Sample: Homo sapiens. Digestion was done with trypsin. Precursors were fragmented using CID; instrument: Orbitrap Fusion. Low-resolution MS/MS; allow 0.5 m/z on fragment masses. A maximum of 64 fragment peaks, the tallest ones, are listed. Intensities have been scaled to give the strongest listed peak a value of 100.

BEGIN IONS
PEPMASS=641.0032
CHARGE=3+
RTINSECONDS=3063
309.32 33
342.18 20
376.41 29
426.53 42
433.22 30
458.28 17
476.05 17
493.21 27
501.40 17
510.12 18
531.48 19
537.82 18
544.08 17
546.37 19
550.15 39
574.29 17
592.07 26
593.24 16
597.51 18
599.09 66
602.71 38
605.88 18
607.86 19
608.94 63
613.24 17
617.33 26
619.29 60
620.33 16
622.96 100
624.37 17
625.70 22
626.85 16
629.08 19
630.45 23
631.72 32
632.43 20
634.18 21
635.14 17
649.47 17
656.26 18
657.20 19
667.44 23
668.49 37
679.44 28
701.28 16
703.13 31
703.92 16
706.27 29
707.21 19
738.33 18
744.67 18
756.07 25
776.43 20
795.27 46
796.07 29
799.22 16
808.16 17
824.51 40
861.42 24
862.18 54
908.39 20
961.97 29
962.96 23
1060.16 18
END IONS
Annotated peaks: 426.53: b_8^2 | 824.51: y_13^2 | 550.15: y_13^3 | 602.71: y_15^3 | 433.22: y_2 | 376.41: y_1 | 706.27: y_11^2 | 756.07: y_12^2 | 546.37: y_3 | 657.20: y_10^2 | 510.12: b_5 | 738.33: b_7
Best hit: DGTHVVENVDATHIGK[TMT6plex]
Conf.: confident
Mods: a TMT 6/10/11-plex tag on K16 | Precursor error: -1.4 ppm | Share of listed intensity explained: 20% | Backbone bonds with an ion: 10 of 15 | Protein's organism: Homo sapiens | Residues whose order the peaks leave open: G2-T3, V9-H13